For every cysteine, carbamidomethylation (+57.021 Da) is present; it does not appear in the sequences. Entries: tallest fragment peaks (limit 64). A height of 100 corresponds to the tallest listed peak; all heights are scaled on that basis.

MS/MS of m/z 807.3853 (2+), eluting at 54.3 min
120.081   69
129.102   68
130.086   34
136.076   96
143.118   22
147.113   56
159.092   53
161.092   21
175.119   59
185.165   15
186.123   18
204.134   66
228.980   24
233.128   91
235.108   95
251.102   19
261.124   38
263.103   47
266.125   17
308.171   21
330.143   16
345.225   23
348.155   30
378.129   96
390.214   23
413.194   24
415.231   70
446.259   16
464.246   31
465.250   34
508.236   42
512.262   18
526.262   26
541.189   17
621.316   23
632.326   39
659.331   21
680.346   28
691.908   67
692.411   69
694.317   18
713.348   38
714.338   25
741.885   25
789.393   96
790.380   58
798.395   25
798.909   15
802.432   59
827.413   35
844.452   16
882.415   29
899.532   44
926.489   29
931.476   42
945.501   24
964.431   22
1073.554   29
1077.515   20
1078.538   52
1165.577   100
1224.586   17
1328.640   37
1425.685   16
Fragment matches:
147.11: y1 +K
446.26: y4 +EGL
632.33: y6 +GE
802.43: y8 +GL
931.48: y9 +Q(deam)
1078.54: y10 +F
1165.58: y11 +S
1328.64: y12 +Y
1425.69: y13 +P
713.35: y13^2
129.10: y1-18
130.09: y1-17
161.09: a2
330.14: SPY-18 internal
348.16: SPY internal
120.08: immonium F
136.08: immonium Y
Candidate peptides:
  TSPYSFQ(deam)GLGEEGLK - 98%
Elemental formula: C72H108N16O26; Mass error: -3.7 ppm; Explained intensity: 31%; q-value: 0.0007; Residues the ladder does not order: T1-S2, G8-L9, G10-E11, E12-L14

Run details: The sample: organism: Metallosphaera javensis; material: whole cells; treatment: none (host monoculture). The protein sample was treated with trypsin for digestion. Fragmentation: HCD; instrument: Orbitrap Exploris 480.